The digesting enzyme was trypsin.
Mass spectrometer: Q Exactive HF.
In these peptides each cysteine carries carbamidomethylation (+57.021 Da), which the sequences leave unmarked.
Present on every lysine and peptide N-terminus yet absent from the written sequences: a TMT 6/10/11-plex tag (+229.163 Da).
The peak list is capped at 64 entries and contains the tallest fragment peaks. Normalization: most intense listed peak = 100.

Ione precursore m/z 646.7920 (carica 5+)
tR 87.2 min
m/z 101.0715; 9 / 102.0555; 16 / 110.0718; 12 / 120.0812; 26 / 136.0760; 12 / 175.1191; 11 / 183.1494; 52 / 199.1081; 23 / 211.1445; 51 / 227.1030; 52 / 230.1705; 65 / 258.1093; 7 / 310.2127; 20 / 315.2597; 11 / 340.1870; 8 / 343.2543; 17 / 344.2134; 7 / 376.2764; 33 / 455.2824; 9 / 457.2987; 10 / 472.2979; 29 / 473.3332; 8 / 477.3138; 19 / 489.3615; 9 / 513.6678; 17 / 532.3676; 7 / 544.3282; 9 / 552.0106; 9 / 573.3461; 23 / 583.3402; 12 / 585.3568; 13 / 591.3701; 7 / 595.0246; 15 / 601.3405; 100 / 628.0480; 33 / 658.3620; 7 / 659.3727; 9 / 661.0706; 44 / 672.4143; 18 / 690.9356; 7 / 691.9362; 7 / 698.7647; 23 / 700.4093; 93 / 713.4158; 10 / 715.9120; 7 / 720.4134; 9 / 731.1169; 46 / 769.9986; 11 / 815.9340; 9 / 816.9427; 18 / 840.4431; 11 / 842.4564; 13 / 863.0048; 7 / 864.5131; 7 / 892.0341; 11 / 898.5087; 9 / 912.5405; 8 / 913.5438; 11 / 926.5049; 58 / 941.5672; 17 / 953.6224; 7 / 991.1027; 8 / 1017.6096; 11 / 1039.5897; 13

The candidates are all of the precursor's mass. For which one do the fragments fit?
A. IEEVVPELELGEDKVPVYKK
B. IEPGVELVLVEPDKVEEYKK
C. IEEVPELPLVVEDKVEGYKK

The answer is C. Compare the matched b and y ions: 5 for A, 3 for B and 21 for C.

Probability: 99%
Assignments: immonium E = 102.0555 | immonium Y = 136.0760 | internal LP-CO = 183.1494 | internal PE-CO = 199.1081 | internal LP = 211.1445 | internal PE = 227.1030 | intact tag = 230.1705 | internal PLV = 310.2127 | a1 = 315.2597 | internal PEL = 340.1870 | b1 = 343.2543 | y1 = 376.2764 | b2 = 472.2979 | y4++ = 477.3138 | y7+++ = 513.6678 | y8+++ = 552.0106 | a3 = 573.3461 | y6++ = 591.3701 | y9+++ = 595.0246 | b3 = 601.3405 | y10+++ = 628.0480 | y11+++ = 661.0706 | a4 = 672.4143 | y12+++ = 698.7647 | b4 = 700.4093 | y13+++ = 731.1169 | y7++ = 769.9986 | y9++ = 892.0341 | a6 = 898.5087 | b6 = 926.5049 | y10++ = 941.5672 | y4 = 953.6224 | y11++ = 991.1027 | b7 = 1039.5897